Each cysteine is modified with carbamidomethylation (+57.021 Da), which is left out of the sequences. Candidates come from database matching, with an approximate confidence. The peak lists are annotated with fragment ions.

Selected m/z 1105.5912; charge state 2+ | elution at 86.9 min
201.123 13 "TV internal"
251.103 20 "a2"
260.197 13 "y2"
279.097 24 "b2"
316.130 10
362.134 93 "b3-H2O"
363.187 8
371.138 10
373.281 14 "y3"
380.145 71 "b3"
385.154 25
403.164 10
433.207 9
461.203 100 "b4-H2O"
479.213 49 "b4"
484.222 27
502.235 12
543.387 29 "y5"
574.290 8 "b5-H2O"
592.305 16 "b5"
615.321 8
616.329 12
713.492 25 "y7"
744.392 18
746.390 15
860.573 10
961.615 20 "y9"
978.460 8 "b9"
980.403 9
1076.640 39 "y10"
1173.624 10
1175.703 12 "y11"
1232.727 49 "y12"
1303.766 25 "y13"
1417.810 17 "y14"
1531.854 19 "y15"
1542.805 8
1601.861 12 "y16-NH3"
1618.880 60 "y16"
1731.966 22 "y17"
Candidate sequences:
- DYTVISNNAGVDTFGLGLLLK (secure)
Precursor mass error: +2.2 ppm | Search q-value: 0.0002 | Neutral mass: 2209.168 Da

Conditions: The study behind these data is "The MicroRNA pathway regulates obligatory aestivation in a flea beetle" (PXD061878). The material is from Psylliodes chrysocephalus. Experimental condition: material: whole body, adult females (pool of 4). The digestion used trypsin. The measurements used Q Exactive as the mass spectrometer and HCD for fragmentation.